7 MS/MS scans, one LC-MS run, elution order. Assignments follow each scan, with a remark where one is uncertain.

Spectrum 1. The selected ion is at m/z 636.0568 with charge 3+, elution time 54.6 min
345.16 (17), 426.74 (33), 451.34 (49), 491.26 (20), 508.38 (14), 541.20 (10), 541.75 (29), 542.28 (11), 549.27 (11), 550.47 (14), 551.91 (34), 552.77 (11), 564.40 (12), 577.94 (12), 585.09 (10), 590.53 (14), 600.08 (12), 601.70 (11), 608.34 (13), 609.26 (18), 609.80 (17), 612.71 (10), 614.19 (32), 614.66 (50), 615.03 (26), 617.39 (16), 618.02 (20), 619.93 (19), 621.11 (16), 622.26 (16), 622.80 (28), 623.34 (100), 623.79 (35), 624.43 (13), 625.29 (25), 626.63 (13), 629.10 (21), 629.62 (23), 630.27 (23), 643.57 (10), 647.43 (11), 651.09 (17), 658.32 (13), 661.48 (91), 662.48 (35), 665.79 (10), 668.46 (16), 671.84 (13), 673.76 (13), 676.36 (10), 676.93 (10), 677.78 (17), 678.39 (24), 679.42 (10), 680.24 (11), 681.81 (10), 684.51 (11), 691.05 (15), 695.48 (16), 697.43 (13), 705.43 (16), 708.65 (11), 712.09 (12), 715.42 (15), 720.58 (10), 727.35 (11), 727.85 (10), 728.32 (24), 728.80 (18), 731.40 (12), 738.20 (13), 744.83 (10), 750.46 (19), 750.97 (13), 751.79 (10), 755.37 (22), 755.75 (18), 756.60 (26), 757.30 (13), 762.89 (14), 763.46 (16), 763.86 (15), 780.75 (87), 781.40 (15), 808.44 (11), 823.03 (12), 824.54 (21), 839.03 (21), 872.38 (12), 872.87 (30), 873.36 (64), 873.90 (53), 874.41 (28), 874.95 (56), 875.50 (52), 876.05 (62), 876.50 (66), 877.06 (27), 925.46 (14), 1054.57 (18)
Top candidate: (+304.21)-K(+304.21)DETYPIK(+304.21)
How sure: secure, 99%
Could also be: n/a
Interpreted peaks:
- 426.74: b2^2
- 451.34: y1
- 564.40: y2
- 623.34: b5^2
- 661.48: y3
- 662.48: y3+i
- 671.84: b6^2
- 824.54: y4 or a2
- 925.46: y5
- 1054.57: y6

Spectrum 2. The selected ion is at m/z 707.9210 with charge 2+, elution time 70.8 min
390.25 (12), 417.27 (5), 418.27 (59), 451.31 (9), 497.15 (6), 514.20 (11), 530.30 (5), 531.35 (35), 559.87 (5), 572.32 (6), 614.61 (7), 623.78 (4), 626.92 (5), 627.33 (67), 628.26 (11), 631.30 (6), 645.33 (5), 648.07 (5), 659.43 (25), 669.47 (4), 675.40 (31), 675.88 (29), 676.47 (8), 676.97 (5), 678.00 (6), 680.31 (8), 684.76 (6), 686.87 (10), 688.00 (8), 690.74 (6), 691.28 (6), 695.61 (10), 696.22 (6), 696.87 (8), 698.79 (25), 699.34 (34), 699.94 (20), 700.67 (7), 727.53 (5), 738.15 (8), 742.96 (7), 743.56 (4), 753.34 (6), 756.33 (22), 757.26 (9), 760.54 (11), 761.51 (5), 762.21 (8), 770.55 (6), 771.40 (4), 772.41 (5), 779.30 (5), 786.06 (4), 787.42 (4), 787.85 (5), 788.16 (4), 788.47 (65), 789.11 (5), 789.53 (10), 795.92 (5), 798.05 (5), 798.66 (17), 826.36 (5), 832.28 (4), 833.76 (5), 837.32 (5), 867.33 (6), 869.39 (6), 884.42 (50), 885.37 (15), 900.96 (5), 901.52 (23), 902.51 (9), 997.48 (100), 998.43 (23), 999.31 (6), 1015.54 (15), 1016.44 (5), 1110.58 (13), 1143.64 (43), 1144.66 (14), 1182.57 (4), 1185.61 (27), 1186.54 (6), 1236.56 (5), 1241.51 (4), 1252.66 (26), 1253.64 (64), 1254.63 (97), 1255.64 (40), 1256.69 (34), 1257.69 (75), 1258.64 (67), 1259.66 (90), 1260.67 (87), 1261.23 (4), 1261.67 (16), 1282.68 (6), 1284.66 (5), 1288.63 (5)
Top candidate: (+304.21)-ILQNLAGEPR
How sure: outside chance, 35%
Could also be: n/a
Interpreted peaks:
- 390.25: a1
- 418.27: b1
- 531.35: b2
- 659.43: b3
- 699.34: precursor-H2O^2
- 756.33: y7
- 757.26: y7+i
- 884.42: y8
- 885.37: y8+i
- 997.48: y9
- 998.43: y9+i
- 1143.64: b8
- 1144.66: b8+i

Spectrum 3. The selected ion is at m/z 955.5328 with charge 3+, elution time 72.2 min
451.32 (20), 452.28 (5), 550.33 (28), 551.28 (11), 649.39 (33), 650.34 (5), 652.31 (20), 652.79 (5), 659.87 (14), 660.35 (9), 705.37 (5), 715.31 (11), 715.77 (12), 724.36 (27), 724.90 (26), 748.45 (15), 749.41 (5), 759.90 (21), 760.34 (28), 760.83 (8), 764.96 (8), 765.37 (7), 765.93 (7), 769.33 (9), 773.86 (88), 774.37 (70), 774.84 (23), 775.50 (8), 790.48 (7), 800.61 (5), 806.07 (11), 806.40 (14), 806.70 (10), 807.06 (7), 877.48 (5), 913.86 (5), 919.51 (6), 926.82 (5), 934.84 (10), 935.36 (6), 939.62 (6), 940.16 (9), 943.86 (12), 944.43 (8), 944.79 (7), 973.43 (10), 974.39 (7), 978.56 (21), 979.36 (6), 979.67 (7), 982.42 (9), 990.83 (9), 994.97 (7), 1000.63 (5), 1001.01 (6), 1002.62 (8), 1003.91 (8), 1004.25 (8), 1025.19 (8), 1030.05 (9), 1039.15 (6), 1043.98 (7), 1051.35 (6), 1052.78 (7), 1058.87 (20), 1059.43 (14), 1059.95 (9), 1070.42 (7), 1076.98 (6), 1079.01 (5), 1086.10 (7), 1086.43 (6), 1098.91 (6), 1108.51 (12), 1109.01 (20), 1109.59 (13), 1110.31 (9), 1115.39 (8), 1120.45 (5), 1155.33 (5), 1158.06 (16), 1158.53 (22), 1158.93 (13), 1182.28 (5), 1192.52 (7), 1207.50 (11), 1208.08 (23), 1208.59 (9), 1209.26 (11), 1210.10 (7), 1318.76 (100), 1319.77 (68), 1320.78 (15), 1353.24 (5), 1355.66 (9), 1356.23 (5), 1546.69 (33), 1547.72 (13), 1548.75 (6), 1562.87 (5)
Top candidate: (+304.21)-VTTVASHTSDSGVPSGVTEVVVK(+304.21)
How sure: secure, 99%
Could also be: n/a
Interpreted peaks:
- 451.32: y1
- 452.28: y1+i
- 550.33: y2
- 649.39: y3
- 650.34: y3+i
- 652.31: b10^2
- 659.87: y10^2
- 705.37: b4
- 724.36: b12^2
- 748.45: y4
- 749.41: y4+i
- 773.86: b13^2
- 877.48: y5
- 943.86: b17^2
- 978.56: y6
- 982.42: b7-H2O
- 1000.63: b7
- 1058.87: b19^2
- 1109.01: b20^2
- 1158.53: b21^2
- 1208.08: b22^2
- 1318.76: y10
- 1319.77: y10+i
- 1546.69: b13
- 1547.72: b13+i

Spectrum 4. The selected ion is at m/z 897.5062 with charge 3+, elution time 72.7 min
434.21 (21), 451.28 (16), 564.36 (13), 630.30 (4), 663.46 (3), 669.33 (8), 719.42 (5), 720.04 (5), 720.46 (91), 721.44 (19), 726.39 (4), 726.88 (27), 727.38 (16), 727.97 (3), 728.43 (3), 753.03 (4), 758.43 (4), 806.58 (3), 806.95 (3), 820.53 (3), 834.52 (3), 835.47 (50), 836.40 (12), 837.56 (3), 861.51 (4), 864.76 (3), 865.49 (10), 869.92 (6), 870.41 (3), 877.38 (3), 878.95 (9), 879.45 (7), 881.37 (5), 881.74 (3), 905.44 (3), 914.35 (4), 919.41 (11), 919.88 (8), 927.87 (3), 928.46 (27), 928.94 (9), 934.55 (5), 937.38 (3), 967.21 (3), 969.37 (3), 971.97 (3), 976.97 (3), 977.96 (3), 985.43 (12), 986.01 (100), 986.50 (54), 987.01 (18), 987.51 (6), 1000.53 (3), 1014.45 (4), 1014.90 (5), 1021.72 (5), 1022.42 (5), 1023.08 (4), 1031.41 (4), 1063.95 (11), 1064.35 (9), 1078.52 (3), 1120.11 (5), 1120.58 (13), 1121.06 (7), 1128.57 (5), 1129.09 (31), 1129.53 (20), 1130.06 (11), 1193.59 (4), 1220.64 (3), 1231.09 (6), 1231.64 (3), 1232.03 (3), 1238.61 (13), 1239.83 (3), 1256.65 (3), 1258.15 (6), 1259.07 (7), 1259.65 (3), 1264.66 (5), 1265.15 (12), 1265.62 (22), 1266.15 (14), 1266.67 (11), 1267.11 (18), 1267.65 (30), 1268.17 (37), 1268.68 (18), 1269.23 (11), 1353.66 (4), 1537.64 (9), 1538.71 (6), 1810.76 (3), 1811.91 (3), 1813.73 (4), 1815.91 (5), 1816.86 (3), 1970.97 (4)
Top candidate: unidentified

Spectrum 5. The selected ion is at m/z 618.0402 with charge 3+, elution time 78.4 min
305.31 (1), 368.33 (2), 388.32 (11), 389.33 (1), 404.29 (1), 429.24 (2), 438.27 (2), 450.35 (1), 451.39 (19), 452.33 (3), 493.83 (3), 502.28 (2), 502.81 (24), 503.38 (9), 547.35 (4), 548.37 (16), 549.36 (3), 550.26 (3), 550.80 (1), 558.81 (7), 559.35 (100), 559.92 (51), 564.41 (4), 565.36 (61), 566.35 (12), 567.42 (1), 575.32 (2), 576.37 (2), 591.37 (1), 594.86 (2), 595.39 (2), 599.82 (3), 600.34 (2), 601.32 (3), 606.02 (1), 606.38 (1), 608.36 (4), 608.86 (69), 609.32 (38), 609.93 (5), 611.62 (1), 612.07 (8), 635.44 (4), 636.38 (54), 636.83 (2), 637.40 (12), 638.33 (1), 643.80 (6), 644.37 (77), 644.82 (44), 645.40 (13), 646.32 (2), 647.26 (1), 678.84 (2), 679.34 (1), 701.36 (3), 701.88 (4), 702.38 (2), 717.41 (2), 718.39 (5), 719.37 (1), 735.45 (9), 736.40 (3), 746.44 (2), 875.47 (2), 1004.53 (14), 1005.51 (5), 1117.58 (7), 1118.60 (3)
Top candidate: (+304.21)-QSLIEELQRK(+304.21)
How sure: uncertain, 55%
Could also be: n/a
Interpreted peaks:
- 429.24: b5-H2O^2
- 438.27: b5^2
- 451.39: y1
- 452.33: y1+i
- 493.83: b6-H2O^2
- 502.81: b6^2
- 559.35: b7^2
- 612.07: precursor-H2O^3
- 735.45: y3
- 736.40: y3+i
- 746.44: b4
- 875.47: b5
- 1004.53: b6
- 1005.51: b6+i
- 1117.58: b7
- 1118.60: b7+i

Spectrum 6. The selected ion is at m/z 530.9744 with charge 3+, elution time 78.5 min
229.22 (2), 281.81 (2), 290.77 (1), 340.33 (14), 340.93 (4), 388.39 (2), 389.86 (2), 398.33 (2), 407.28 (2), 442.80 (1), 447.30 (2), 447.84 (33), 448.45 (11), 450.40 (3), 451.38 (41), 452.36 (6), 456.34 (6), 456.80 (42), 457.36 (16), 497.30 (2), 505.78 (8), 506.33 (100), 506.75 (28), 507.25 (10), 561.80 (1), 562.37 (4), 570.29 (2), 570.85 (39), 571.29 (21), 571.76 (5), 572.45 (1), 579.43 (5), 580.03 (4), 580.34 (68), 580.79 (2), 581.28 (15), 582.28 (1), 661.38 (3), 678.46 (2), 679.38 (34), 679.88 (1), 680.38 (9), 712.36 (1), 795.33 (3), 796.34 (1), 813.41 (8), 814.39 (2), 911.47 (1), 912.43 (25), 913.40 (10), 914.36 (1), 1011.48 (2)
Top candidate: (+304.21)-FMETVVEK(+304.21)
How sure: secure, 98%
Could also be: n/a
Interpreted peaks:
- 340.33: y3^2
- 447.84: b5-H2O^2
- 451.38: y1
- 456.80: b5^2
- 506.33: b6^2
- 570.29: y7^2
- 571.29: b7^2
- 580.34: y2
- 661.38: y3-H2O
- 679.38: y3
- 712.36: b3
- 795.33: b4-H2O
- 796.34: b4-H2O+i
- 813.41: b4
- 814.39: b4+i
- 912.43: b5
- 913.40: b5+i
- 1011.48: b6

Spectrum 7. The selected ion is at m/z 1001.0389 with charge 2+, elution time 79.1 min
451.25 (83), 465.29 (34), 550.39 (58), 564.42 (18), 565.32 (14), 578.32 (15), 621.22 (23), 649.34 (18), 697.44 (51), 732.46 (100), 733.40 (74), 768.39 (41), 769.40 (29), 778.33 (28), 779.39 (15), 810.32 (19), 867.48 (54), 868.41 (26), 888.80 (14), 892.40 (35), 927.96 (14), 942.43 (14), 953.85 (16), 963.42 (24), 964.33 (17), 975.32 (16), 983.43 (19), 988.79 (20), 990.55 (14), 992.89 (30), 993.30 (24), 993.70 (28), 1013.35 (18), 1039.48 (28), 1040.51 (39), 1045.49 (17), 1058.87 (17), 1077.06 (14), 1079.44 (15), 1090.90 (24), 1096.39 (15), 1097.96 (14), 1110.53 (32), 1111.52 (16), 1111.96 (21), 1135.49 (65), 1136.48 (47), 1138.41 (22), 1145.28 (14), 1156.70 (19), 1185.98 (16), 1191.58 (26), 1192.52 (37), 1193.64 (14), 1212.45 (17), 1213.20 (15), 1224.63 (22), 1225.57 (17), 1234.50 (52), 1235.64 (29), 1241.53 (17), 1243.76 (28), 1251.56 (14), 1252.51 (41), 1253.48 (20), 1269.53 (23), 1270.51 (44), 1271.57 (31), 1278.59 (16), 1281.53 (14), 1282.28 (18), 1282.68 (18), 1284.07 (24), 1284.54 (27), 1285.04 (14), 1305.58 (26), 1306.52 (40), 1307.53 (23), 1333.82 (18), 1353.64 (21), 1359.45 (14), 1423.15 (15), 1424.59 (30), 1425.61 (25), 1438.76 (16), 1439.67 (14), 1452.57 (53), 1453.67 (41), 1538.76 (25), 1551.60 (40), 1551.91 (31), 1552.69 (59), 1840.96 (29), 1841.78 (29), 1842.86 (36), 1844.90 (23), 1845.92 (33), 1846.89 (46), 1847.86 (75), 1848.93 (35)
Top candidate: (+304.21)-C(+57.02)VMDSDGSIPALK(+304.21)
How sure: probable, 90%
Could also be: n/a
Interpreted peaks:
- 451.25: y1
- 465.29: b1
- 564.42: y2 or b2
- 732.46: y4
- 810.32: b4
- 1138.41: b8-H2O
- 1191.58: y9
- 1251.56: b9-H2O
- 1269.53: b9
- 1306.52: y10
- 1307.53: y10+i

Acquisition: Sampled organism(s): Macaca mulatta. Seminal fluid proteins digested on S-Trap micro with trypsin, labelled with TMTpro 18-plex in two plexes with pooled references; 2D reversed-phase fractionation (20 fractions), 140-min LC, Orbitrap Fusion SPS-MS3. Sample details: run type: fraction series; material: seminal fluid; mixed conditions: pre-THC, moderate THC, heavy THC and post-discontinuation samples plus pooled reference. For digestion, trypsin was used. Which instrument? Orbitrap Fusion. Fragment masses are of low resolution, good to about 0.5 m/z.